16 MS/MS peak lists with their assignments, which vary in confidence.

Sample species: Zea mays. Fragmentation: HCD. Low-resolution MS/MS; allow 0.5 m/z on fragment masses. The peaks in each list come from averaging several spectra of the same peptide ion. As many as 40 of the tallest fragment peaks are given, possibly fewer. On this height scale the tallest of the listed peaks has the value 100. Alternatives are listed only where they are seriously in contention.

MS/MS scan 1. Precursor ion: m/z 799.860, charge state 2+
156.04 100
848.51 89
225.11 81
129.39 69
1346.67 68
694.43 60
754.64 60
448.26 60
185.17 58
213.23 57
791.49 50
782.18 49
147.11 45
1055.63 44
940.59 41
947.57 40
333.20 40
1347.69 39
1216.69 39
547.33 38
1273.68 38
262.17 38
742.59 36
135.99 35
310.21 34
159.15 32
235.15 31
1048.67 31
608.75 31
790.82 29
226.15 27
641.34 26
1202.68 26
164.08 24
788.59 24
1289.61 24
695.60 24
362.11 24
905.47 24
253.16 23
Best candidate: N[+0.9840]HGSFDFVFVDADK, 99%
Modified residues: deamidation on N1 | Organism: Zea mays | Order not fixed by the main ion series: F7-V8
Labelled peaks: 147.11 y1, 225.11 a2, 235.15 b2-18, 253.16 b2, 262.17 y2, 310.21 b3, 333.20 y3, 448.26 y4, 547.33 y5, 641.34 b6-18, 694.43 y6, 695.60 y6 isotope, 742.59 y13^2, 790.82 parent-18^2, 905.47 b8, 940.59 y8, 1055.63 y9, 1202.68 y10, 1289.61 y11, 1346.67 y12, 1347.69 y12 isotope

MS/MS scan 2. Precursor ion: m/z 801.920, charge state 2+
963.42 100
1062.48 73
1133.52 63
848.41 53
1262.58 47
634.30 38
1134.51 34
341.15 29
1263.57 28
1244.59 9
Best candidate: LVQEAVDTLLDSGSR, 90%
Modified residues: none | Organism: Zea mays | Order not fixed by the main ion series: L1-Q3, T8-L9, L10-R15
Labelled peaks: 341.15 b3, 634.30 y6, 848.41 y8, 963.42 y9, 1062.48 y10, 1133.52 y11, 1134.51 y11 isotope, 1244.59 y12-18, 1262.58 y12, 1263.57 y12 isotope

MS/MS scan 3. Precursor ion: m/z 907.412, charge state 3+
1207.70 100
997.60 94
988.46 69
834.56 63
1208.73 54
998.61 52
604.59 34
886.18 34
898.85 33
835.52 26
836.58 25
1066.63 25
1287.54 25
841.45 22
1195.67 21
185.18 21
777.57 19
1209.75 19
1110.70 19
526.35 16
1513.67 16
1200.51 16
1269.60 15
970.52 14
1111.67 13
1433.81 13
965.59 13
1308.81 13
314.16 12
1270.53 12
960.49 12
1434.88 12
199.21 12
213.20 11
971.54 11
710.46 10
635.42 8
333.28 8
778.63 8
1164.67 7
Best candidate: NDNSHGTN[+0.9840]FPDSPEPIYGTQYLPR, 40%; or NDN[+0.9840]SHGTNFPDSPEPIYGTQYLPR, 35%; or N[+0.9840]DNSHGTNFPDSPEPIYGTQYLPR, 15%
Organism: Zea mays
Labelled peaks under the best match: 213.20 b2-17, 604.59 y10^2, 635.42 b12-18^2, 777.57 y6, 778.63 y6 isotope, 834.56 y7, 835.52 y7 isotope, 841.45 b8, 960.49 a9, 970.52 b9-18, 971.54 b9-18 isotope, 988.46 b9, 997.60 y8, 998.61 y8 isotope, 1110.70 y9, 1111.67 y9 isotope, 1200.51 b11, 1207.70 y10, 1208.73 y10 isotope, 1269.60 b12-18, 1270.53 b12-18 isotope, 1287.54 b12, 1433.81 y12, 1434.88 y12 isotope, 1513.67 b14

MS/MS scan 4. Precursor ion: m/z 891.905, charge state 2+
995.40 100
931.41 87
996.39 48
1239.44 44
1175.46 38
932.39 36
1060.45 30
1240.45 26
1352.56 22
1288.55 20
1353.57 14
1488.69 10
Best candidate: MVAELDEPAEM[+15.9949]NYVR, 60%
Labelled peaks: 995.40 y8, 996.39 y8 isotope, 1239.44 y10, 1240.45 y10 isotope, 1352.56 y11, 1353.57 y11 isotope

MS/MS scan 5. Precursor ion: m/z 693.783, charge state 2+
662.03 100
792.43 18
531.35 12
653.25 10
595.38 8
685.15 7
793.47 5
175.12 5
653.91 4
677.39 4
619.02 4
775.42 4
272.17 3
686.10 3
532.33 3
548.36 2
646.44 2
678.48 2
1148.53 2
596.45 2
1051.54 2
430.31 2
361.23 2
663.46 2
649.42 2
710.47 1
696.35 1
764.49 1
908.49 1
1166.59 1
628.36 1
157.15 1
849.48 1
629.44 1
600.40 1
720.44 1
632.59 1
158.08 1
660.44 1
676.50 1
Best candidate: RDFEEN[+0.9840]GSM[+15.9949]ER, 99%
Modified residues: deamidation on N6 and oxidation on M9 | Order not fixed by the main ion series: R1-D2, F3-E4, S8-E10
Labelled peaks: 175.12 y1, 272.17 b2, 531.35 b4-17, 532.33 b4-17 isotope, 548.36 b4, 595.38 y5, 596.45 y5 isotope, 677.39 b5, 678.48 b5 isotope, 775.42 b6-17, 792.43 b6, 793.47 b6 isotope, 849.48 b7

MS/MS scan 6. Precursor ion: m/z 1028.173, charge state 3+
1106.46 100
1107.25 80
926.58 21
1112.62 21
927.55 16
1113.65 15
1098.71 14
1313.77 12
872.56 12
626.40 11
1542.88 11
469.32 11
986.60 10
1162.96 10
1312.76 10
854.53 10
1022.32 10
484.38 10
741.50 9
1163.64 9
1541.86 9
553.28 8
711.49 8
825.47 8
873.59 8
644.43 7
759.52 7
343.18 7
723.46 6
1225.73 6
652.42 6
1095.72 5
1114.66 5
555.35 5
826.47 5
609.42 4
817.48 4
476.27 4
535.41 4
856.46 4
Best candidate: LDPASSSTLPASGNGSVTQSLSVTNNQHGQK, 90%
Modified residues: none | Order not fixed by the main ion series: L1-S5, S6-T8, P10-Q19, S22-V23, N26-Q27, H28-K31
Labelled peaks: 469.32 y4, 484.38 b5, 553.28 b6-18, 711.49 y6, 741.50 b8-18, 759.52 b8, 825.47 y7, 826.47 y7 isotope, 854.53 b9-18, 872.56 b9, 873.59 b9 isotope, 926.58 y8, 927.55 y8 isotope, 1095.72 y10-17, 1106.46 y22^2, 1112.62 y10, 1113.65 y10 isotope, 1162.96 y23^2, 1225.73 y11, 1312.76 y12, 1541.86 y14 or b17

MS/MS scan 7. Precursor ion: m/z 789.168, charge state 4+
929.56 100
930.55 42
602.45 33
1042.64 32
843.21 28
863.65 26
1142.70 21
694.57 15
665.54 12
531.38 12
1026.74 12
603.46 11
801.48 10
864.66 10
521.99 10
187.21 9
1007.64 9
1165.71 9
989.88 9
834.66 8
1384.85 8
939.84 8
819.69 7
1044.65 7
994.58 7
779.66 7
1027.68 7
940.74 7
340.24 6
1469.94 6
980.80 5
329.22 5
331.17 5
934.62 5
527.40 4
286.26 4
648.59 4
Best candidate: LVRPGGLIGYDNTLWNGSVVLPDDAPMRK, 90%
Modified residues: none | Organism: Zea mays | Order not fixed by the main ion series: L1-G9, D11-L14, W15-N16, G17-V20, P22-D24, P26-K29
Labelled peaks: 286.26 y2-17, 521.99 y9^2, 531.38 y4, 602.45 y5, 603.46 y5 isotope, 665.54 a7, 819.69 b15-18^2, 843.21 y15^2, 863.65 b9, 864.66 b9 isotope, 929.56 y8, 930.55 y8 isotope, 1026.74 b10, 1027.68 b10 isotope, 1042.64 y9, 1165.71 y21-18^2, 1384.85 y13, 1469.94 b14

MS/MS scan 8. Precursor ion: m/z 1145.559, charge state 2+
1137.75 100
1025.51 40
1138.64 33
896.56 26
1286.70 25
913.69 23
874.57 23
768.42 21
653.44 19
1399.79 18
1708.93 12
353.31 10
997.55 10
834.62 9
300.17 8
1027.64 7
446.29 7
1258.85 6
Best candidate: QGLFHSDQELFNGGSQDALVK, 60%
Labelled peaks: 446.29 b4, 653.44 b6-17, 768.42 b7-17, 874.57 y9, 896.56 b8-17, 913.69 b8, 1025.51 b9-17, 1399.79 b12-17

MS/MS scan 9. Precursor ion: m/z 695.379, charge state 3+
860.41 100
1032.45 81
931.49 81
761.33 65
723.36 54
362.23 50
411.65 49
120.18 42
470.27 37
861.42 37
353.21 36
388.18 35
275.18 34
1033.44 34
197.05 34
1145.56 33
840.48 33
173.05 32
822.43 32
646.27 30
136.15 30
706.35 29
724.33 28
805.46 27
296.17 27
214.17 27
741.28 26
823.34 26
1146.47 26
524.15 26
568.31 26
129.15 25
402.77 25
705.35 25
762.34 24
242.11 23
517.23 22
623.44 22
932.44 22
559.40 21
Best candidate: QLAGNGVTVVLTAVDEELGAK, 99%
Modified residues: none | Order not fixed by the main ion series: Q1-L2, A3-T8, G19-K21
Labelled peaks: 129.15 y1-18 or y3-18^2, 214.17 a2, 242.11 b2, 275.18 y3, 296.17 b3-17, 388.18 y4, 470.27 b10^2, 517.23 y5, 524.15 b6-17, 568.31 b12-18^2, 646.27 y6, 723.36 y14^2 or b8-18, 741.28 b8, 761.33 y7, 762.34 y7 isotope, 822.43 b9-18, 840.48 b9, 860.41 y8, 861.42 y8 isotope, 931.49 y9, 932.44 y9 isotope, 1032.45 y10, 1033.44 y10 isotope, 1145.56 y11, 1146.47 y11 isotope

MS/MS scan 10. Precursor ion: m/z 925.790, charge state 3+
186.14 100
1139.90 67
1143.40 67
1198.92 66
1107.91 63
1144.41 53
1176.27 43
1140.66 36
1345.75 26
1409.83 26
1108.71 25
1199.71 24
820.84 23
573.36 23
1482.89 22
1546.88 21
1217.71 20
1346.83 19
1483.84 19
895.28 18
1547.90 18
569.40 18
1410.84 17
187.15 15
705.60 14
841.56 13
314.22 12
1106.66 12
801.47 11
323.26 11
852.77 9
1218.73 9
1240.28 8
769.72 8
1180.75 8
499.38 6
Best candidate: NAIQAGFDAVEIHGAHGYLLEQFM[+15.9949]K, 90%
Modified residues: oxidation on M24 | Order not fixed by the main ion series: N1-A2, I3-A5, G6-V10, E11-I12, G14-E21, Q22-K25
Labelled peaks: 186.14 b2, 569.40 y4, 705.60 y12^2, 895.28 y15^2, 1139.90 y20^2, 1409.83 y12, 1410.84 y12 isotope, 1546.88 y13, 1547.90 y13 isotope

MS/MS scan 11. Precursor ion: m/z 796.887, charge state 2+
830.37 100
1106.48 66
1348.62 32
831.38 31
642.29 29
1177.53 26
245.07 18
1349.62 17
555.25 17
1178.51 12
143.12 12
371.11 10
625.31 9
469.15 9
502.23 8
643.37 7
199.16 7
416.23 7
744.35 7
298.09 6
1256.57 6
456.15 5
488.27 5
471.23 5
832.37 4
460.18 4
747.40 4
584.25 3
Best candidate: LMGNALYMGGPGAGQR, 90%
Modified residues: none | Order not fixed by the main ion series: L1-M2, G3-N4, L6-Y7, M8-G9, G10-P11, G12-R16
Labelled peaks: 245.07 b2, 416.23 b4, 469.15 b5-18, 471.23 y5-17, 488.27 y5, 625.31 y7-17, 642.29 y7, 643.37 y7 isotope, 830.37 y9, 831.38 y9 isotope, 1106.48 y11, 1177.53 y12, 1178.51 y12 isotope, 1348.62 y14, 1349.62 y14 isotope

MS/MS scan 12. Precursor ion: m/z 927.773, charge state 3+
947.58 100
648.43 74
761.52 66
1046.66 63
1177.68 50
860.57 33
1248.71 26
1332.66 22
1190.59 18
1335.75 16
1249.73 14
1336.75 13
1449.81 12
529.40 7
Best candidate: LRGEAM[+15.9949]QDASDAANSAMVSVIGLDSEK, 90%
Modified residues: oxidation on M6 | Order not fixed by the main ion series: L1-D11, G22-K27
Labelled peaks: 529.40 b10-18^2, 648.43 y6, 761.52 y7, 860.57 y8, 947.58 y9, 1046.66 y10, 1177.68 y11, 1190.59 b11, 1248.71 y12, 1249.73 y12 isotope, 1332.66 b13, 1335.75 y13, 1336.75 y13 isotope, 1449.81 y14

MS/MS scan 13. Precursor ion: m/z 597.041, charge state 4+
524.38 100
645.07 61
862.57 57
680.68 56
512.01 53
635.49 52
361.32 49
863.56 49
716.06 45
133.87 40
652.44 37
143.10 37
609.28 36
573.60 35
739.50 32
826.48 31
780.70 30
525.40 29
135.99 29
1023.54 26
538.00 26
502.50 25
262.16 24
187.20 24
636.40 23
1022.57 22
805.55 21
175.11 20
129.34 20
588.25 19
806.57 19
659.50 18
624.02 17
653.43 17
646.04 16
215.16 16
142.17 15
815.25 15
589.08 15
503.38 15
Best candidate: LTSDSPTHVHAAAAAESSQYVSR, 99%
Modified residues: none | Order not fixed by the main ion series: L1-T2, S3-A12
Labelled peaks: 175.11 y1, 187.20 a2, 215.16 b2, 262.16 y2, 361.32 y3, 524.38 y4, 525.40 y4 isotope, 609.28 b12^2, 645.07 b13^2, 652.44 y5, 653.43 y5 isotope, 680.68 b14^2, 716.06 b15^2, 739.50 y6, 780.70 b16^2, 815.25 b17-18^2, 826.48 y7

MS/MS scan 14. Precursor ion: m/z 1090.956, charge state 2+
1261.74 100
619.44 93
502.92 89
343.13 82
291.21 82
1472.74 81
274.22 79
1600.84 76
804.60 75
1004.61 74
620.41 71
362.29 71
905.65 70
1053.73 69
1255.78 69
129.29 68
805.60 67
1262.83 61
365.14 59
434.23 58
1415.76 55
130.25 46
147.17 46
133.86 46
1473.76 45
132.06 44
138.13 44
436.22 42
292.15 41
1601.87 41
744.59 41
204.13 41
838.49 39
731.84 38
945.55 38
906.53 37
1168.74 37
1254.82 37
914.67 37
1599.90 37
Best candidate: LC[+57.0215]C[+57.0215]FGAGC[+57.0215]SDFTGQ[+0.9840]GSIASGK, 99%
Modified residues: carbamidomethylation on C2, carbamidomethylation on C3, carbamidomethylation on C8 and deamidation on Q14 | Order not fixed by the main ion series: L1-C2, G5-A6, T12-Q14, G15-I17
Labelled peaks: 129.29 y1-18, 147.17 y1, 204.13 y2, 274.22 b2, 291.21 y3, 362.29 y4, 434.23 b3, 619.44 y7, 906.53 y10, 1053.73 y11, 1168.74 y12, 1255.78 y13, 1415.76 y14, 1472.74 y15, 1473.76 y15 isotope, 1600.84 y17, 1601.87 y17 isotope

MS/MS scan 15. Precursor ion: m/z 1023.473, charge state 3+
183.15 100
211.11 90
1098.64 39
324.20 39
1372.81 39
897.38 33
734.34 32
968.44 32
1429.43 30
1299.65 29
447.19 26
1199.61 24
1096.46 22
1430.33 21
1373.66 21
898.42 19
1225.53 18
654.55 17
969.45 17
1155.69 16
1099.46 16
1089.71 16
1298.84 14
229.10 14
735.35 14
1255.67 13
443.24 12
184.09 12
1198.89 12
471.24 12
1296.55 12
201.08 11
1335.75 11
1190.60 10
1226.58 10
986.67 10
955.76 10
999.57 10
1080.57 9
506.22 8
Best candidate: PIIFSLSN[+0.9840]PTSHSEC[+57.0215]TAEQAYTWSQGR, 99%
Modified residues: deamidation on N8 and carbamidomethylation on C15 | Organism: Zea mays | Order not fixed by the main ion series: P1-I2, S5-L6, S7-N8, P9-T10, H12-T16, T22-W23, S24-R27
Labelled peaks: 183.15 a2, 211.11 b2, 324.20 b3, 443.24 a4, 447.19 y4, 471.24 b4, 734.34 y6, 735.35 y6 isotope, 897.38 y7, 898.42 y7 isotope, 955.76 y16^2, 968.44 y8, 969.45 y8 isotope, 999.57 y17^2, 1096.46 y9, 1098.64 y19^2, 1190.60 y21-18^2, 1199.61 y21^2, 1225.53 y10, 1226.58 y10 isotope, 1296.55 y11, 1299.65 y23^2, 1372.81 y24^2, 1429.43 y25^2

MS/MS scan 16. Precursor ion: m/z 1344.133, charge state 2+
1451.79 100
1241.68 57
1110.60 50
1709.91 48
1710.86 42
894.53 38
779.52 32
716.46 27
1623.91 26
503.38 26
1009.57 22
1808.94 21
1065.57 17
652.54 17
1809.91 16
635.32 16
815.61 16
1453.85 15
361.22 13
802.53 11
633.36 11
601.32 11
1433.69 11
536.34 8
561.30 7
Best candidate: LLEAAM[+15.9949]AYVSGNPIMTDDEFDQLK, 90%
Modified residues: oxidation on M6 | Order not fixed by the main ion series: L1-A7, G11-N12, P13-I14, E19-F20, D21-K24
Labelled peaks: 503.38 y4, 633.36 y5-17, 716.46 b7, 779.52 y6, 894.53 y7, 1009.57 y8, 1065.57 b10, 1110.60 y9, 1241.68 y10, 1433.69 y12-18, 1451.79 y12, 1709.91 y15, 1710.86 y15 isotope, 1808.94 y16, 1809.91 y16 isotope